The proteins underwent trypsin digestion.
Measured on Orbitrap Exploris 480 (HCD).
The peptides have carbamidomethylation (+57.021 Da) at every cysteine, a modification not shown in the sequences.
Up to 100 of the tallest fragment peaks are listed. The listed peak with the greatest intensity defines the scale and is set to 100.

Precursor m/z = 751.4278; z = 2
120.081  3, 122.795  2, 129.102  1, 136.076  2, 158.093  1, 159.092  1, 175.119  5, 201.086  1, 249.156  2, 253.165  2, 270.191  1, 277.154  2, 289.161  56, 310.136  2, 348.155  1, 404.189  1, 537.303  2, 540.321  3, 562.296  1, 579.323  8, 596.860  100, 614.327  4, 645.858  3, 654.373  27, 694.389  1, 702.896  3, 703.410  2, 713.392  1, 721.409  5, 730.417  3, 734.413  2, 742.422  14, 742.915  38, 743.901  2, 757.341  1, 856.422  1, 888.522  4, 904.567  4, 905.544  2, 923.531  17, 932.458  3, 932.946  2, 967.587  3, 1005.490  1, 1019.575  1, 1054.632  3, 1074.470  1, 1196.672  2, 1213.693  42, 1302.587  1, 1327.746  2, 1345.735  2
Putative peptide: PPDLRPLVPLDGGR, 0.99
Molecular formula: C67H112N20O19
Theoretical neutral mass: 1500.8413 Da
Bonds covered: 10 of 13
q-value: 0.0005
Observed mass: 1500.841 Da
Order not fixed by the main ion series: P6-L7, P9-L10
Peak labels:
  158.093 y1-NH3
  175.119 y1
  270.191 int. LR
  289.161 y3
  310.136 b3
  404.189 y4
  540.321 y10++
  562.296 b5-NH3
  579.323 b5
  596.860 y11++
  614.327 y6
  645.858 y12-NH3++
  654.373 y12++
  694.389 y13-NH3++
  702.896 y13++
  713.392 y7
  742.422 p-H2O++
  742.915 p-NH3++
  888.522 b8
  923.531 y9
  967.587 b9-H2O
  1196.672 b11-NH3
  1213.693 b11
  1327.746 b13